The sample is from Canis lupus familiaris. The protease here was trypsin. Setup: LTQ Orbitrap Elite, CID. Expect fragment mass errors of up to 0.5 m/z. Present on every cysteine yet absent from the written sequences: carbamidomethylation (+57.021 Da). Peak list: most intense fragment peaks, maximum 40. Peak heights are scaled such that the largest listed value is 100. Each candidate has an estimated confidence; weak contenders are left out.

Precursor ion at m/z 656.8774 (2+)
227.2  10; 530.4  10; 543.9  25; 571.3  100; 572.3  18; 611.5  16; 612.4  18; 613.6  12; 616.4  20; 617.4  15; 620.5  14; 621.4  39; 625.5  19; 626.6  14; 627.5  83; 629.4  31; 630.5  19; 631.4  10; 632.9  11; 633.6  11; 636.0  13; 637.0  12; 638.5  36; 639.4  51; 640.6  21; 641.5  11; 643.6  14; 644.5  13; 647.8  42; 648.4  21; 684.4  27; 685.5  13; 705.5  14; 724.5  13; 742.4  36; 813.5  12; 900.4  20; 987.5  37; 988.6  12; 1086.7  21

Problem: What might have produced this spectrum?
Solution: LLVSSEIPIEGR
Certainty: secure
Alternative assignments: none in contention

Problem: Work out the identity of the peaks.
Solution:
| m/z | ion |
|---|---|
| 571.3 | y(5) |
| 647.8 | parent-H2O 2+ |
| 987.5 | y(9) |
| 742.4 | b(7) |
| 629.4 | b(6) |
| 684.4 | y(6) |
| 543.9 | y(10) 2+ |
| 1086.7 | y(10) |
| 900.4 | y(8) |
| 572.3 | y(5) iso1 |
| 685.5 | y(6) iso1 |
| 724.5 | b(7)-H2O |
| 813.5 | y(7) |
| 988.6 | y(9) iso1 |
| 227.2 | b(2) |